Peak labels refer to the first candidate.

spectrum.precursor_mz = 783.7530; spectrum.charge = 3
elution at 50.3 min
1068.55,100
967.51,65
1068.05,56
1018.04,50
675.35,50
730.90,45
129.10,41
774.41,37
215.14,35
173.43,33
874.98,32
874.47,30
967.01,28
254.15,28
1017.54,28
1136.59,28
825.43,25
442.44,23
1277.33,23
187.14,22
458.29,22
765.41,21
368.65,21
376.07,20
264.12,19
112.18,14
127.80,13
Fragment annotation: 187.14 (a2), 215.14 (b2), 675.35 (y6), 730.90 (y14(2+)), 765.41 (y15-H2O(2+)), 774.41 (y7), 874.47 (y17(2+)), 967.01 (y19(2+)), 967.51 (y19(2+) M+1), 1017.54 (y20(2+)), 1018.04 (y20(2+) M+1), 1068.05 (y21(2+)), 1068.55 (b11-NH3)
What it could be:
  LTTTGQVTSPVKGASFVTSTNPR (confidence 0.90)
Precursor mass error: +1.5 ppm
Source protein: DNA ligase 3 (LIG3, P49916)
Residues the ladder does not order: L1-T2, G5-Q6, V7-S9, P10-F16, T18-R23

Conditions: The sample was sourced from Homo sapiens. The study asks which proteins bind the long noncoding RNA LINC01186 (SALIS), which promotes hepatocellular carcinoma. In vitro-transcribed full-length LINC01186 RNA and a control EGFP RNA were used to pull down proteins from HepG2 cell lysate, and the bound proteins were identified by LC-MS/MS. Digestion enzyme: trypsin. For these measurements the instrument was Orbitrap Fusion and fragmentation was done by HCD.